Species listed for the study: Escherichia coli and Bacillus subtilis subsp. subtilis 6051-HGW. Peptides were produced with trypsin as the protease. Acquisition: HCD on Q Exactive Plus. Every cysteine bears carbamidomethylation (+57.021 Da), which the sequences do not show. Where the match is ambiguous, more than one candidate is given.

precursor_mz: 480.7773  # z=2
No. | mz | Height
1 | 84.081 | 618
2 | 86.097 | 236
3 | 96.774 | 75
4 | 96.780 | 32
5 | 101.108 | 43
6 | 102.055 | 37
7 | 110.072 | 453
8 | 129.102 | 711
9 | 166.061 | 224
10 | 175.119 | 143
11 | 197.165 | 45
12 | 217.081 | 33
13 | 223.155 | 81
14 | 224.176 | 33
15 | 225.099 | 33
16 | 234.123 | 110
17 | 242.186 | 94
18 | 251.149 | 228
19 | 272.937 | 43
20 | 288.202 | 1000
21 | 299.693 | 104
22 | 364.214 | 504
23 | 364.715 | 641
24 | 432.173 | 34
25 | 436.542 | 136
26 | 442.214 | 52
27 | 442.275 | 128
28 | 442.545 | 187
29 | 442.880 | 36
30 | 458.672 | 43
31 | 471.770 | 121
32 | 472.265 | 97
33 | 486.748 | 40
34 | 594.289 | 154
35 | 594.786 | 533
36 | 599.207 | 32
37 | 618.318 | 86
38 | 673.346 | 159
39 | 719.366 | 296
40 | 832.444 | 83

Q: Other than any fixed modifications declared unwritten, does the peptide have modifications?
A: The answer is no.

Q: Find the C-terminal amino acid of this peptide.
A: That is arginine (R).

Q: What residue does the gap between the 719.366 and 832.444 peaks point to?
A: Peak-to-peak difference 113.078; matches leucine or isoleucine (L/I), residue mass 113.084.

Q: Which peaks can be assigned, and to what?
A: y1+ = 175.119; y2+ = 288.202; y5+ = 618.318; y6+ = 719.366; y7+ = 832.444; b2+ = 242.186; b6+ = 673.346; b2-H2O+ = 224.176; a1+ = 101.108; prec-H2O++ = 471.770; prec-NH3++ = 472.265; int. TQSD = 432.173; imm K-NH3 = 84.081; imm L/I = 86.097

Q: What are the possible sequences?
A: KLTQSDIR [0.99]